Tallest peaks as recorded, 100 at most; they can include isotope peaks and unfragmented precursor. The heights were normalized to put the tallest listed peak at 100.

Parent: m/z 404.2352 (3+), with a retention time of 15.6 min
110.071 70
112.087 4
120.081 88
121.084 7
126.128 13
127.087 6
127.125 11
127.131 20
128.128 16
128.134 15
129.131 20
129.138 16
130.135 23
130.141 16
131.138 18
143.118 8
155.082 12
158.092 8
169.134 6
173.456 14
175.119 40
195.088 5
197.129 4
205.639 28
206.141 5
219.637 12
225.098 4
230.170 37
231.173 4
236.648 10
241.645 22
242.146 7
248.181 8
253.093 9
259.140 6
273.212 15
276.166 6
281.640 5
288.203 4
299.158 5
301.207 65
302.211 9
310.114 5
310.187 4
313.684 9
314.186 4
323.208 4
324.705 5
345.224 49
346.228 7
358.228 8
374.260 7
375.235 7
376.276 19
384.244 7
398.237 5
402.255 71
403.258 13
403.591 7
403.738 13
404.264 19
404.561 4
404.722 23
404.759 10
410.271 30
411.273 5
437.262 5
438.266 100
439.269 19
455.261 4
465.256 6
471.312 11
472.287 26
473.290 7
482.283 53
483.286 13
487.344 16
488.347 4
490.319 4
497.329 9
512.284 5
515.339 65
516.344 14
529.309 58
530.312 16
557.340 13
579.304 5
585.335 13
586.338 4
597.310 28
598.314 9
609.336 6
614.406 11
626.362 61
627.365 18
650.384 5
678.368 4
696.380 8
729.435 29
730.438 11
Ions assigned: [(175.12, "y1"), (276.17, "y2"), (375.24, "y3"), (472.29, "y4"), (236.65, "y4^2+"), (529.31, "y5"), (626.36, "y6"), (313.68, "y6^2+"), (301.21, "b1"), (438.27, "b2"), (219.64, "b2^2+"), (585.34, "b3"), (158.09, "y1-NH3"), (259.14, "y2-NH3"), (455.26, "y4-NH3"), (512.28, "y5-NH3"), (609.34, "y6-NH3"), (273.21, "a1"), (410.27, "a2"), (557.34, "a3"), (127.09, "int PG-CO"), (155.08, "int PG"), (169.13, "int PV-CO"), (197.13, "int PV"), (110.07, "imm. H"), (112.09, "imm. R-NH3"), (120.08, "imm. F"), (230.17, "tag ion"), (126.13, "tag reporter"), (127.13, "tag reporter"), (127.13, "tag reporter"), (128.13, "tag reporter"), (128.13, "tag reporter"), (129.13, "tag reporter"), (129.14, "tag reporter"), (130.14, "tag reporter"), (130.14, "tag reporter"), (131.14, "tag reporter"), (121.08, "imm. F 13C"), (231.17, "tag ion 13C"), (302.21, "b1 13C"), (314.19, "y6^2+ 13C"), (411.27, "a2 13C"), (439.27, "b2 13C"), (473.29, "y4 13C"), (530.31, "y5 13C"), (586.34, "b3 13C"), (627.37, "y6 13C")]
ID: (tmt)-AHFPGPVTR
ID confidence: 99%
Calculated mass: 1209.6821 Da
Error: +1.4 ppm
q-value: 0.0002
Residues whose order the peaks leave open: none

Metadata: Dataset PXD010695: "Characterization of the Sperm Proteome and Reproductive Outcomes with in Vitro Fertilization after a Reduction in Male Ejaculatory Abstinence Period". In terms of species, the sample is from Homo sapiens. Sample details: material: sperm from semen; clinical group: normal. Cleavage enzyme: trypsin. The peptide ions were fragmented by HCD; the mass spectrometer was Orbitrap Fusion.